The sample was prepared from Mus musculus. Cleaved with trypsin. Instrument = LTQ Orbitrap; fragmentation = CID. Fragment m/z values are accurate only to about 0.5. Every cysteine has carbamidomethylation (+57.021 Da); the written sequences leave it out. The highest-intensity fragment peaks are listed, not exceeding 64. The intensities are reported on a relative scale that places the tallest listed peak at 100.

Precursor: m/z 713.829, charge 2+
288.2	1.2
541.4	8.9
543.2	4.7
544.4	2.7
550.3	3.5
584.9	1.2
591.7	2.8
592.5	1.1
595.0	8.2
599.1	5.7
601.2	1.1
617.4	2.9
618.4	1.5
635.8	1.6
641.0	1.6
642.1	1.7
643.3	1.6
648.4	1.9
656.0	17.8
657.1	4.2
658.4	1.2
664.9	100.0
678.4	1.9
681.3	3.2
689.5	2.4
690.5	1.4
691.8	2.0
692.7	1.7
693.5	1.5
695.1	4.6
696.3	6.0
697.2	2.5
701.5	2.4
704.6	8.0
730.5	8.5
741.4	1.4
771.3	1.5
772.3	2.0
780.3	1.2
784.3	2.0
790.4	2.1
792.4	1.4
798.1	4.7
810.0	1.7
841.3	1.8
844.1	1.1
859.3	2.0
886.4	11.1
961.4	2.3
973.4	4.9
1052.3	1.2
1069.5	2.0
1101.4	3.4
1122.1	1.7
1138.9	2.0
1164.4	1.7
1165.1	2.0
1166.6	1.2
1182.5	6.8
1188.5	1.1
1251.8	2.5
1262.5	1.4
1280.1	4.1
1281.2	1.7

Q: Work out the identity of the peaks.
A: 617.4: y5; 730.5: y6 +I; 973.4: y8 +NE; 1101.4: y9 +Q; 595.0: y10^2 +S; 599.1: b6-98; 1182.5: b11-98; 664.9: parent-98^2; 618.4: y5 13C

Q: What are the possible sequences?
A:
1) S(ph)ASQNEIEDLIK - 0.95

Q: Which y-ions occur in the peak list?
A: y5, y6, y8, y9 and y10.

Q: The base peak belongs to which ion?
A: mz=664.9; ion=parent-98^2; description=the whole peptide after loss of phosphoric acid

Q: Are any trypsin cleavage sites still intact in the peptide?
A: Missed sites: 0.

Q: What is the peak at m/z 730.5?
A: Identity of m/z 730.5: y6 - the last 6 residues (IEDLIK), charge 1+.